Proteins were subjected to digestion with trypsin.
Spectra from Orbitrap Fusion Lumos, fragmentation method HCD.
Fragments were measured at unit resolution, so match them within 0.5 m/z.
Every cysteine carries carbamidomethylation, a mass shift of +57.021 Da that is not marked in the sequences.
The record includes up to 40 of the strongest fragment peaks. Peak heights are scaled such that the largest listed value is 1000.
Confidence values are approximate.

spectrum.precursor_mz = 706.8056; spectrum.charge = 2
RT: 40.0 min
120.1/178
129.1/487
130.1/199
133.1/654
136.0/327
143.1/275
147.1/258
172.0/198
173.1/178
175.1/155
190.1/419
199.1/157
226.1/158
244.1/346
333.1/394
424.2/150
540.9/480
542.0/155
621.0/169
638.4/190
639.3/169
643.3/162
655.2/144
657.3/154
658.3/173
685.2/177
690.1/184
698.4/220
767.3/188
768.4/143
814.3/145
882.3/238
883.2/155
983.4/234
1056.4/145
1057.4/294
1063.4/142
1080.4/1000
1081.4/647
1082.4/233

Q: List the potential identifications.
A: DGCPTDETLNYK
Match probability: 0.99
Other contenders: -

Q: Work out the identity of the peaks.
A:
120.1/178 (unknown)
129.1/487 (y1-H2O)
130.1/199 (unknown)
133.1/654 (unknown)
136.0/327 (imm(Y))
143.1/275 (unknown)
147.1/258 (y1)
172.0/198 (unknown)
173.1/178 (b2)
175.1/155 (unknown)
190.1/419 (unknown)
199.1/157 (unknown)
226.1/158 (unknown)
244.1/346 (unknown)
333.1/394 (b3)
424.2/150 (y3)
540.9/480 (y9++)
542.0/155 (unknown)
621.0/169 (y10++)
638.4/190 (y5)
639.3/169 (unknown)
643.3/162 (unknown)
655.2/144 (unknown)
657.3/154 (unknown)
658.3/173 (unknown)
685.2/177 (unknown)
690.1/184 (unknown)
698.4/220 (unknown)
767.3/188 (y6)
768.4/143 (unknown)
814.3/145 (unknown)
882.3/238 (y7)
883.2/155 (y7 iso1)
983.4/234 (y8)
1056.4/145 (unknown)
1057.4/294 (unknown)
1063.4/142 (unknown)
1080.4/1000 (y9)
1081.4/647 (y9 iso1)
1082.4/233 (unknown)

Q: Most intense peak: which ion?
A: m/z 1080.4 is due to y9, that is, the last 9 residues (PTDETLNYK), charge 1+.

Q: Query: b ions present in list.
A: b2 and b3.

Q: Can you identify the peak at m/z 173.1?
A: The m/z 173.1 peak is b2, meaning the first 2 residues (DG), charge 1+.